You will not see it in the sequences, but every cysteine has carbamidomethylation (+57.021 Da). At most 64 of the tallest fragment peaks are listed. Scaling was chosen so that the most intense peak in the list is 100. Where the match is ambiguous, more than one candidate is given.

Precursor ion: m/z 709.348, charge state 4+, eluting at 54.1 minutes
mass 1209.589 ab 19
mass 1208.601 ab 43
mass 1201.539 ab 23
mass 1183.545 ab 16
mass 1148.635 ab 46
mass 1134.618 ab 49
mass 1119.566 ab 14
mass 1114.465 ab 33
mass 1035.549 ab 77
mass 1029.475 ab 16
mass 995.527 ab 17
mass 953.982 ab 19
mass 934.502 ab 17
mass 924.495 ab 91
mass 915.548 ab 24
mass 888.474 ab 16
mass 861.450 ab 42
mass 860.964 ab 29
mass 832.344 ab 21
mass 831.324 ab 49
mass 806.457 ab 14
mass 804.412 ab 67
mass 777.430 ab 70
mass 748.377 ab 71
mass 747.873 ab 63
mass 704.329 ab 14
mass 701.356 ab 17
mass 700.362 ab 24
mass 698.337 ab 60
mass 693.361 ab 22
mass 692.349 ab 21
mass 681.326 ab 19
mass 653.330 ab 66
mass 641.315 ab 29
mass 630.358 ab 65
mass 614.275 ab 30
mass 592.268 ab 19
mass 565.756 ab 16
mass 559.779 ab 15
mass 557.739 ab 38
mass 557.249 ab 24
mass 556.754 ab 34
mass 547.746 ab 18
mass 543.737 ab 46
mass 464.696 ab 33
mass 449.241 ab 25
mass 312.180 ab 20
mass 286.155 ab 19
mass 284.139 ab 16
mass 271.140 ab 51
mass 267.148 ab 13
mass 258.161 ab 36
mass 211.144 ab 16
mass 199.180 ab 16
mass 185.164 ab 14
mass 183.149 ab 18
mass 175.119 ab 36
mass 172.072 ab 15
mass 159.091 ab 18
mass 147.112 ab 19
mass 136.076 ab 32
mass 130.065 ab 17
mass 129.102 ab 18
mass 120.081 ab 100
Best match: M(ox)REPDEGPWLLVNYGNQAWLHHR (prob. 0.99)
Cleavages seen: 11 of 22; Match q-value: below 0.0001; Measured neutral mass: 2833.363 Da; Stretches of unproven order: M1-G7, G15-L20
Assignments: 136.08 imm(Y) | 159.09 imm(W) | 175.12 y1 | 312.18 y2 | 449.24 y3 | 464.70 b8²⁺ | 557.74 b9²⁺ | 559.78 y9²⁺ | 614.28 b10²⁺ | 641.32 y10²⁺ | 698.34 y11²⁺ | 747.87 y12²⁺ | 748.38 y12²⁺ isotope | 804.41 y13²⁺ | 831.32 b7 | 860.96 y14²⁺ | 953.98 y15²⁺ | 1114.47 b9

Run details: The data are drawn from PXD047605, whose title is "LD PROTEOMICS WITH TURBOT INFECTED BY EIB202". Sample species: Scophthalmus maximus. Conditions of this sample: material: liver lipid droplets; time: 48 hours post-injection; treatment: PBS injection (control). The protease used was trypsin. Spectra from Q Exactive HF, fragmentation method HCD.